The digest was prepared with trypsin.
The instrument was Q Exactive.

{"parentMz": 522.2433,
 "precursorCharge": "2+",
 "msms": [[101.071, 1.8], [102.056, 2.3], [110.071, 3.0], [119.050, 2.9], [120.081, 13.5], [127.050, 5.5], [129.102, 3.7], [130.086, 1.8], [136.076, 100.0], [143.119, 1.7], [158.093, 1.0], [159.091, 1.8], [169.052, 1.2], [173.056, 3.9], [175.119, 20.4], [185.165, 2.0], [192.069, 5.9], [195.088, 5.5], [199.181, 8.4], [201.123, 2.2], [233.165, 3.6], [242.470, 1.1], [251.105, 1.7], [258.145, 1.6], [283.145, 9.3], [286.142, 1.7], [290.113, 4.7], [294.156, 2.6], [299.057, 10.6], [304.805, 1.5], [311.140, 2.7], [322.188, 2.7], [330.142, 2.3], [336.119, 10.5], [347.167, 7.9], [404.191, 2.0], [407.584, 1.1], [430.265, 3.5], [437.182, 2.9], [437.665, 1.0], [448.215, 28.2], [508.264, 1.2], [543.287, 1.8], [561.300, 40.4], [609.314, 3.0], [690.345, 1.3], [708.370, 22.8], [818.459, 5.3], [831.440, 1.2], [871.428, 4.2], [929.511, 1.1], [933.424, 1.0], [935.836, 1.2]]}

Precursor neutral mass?
Result 1042.472 Da; calc: (m/z − 1.00728) × 2.

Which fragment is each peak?
y1 at 175.119, y3 at 347.167, y4 at 448.215, y5 at 561.300, y6 at 708.370, y7 at 871.428, b2 at 173.056, b3 at 336.119, y1-NH3 at 158.093, y3-NH3 at 330.142, y5-H2O at 543.287, int. YF-CO at 283.145, int. YF at 311.140, Imm-F at 120.081, Imm-Y at 136.076

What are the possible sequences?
{"GDYFLTGDR": 0.99}

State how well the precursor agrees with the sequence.
That is an error of +0.1 ppm, since the calculated m/z is 522.2433.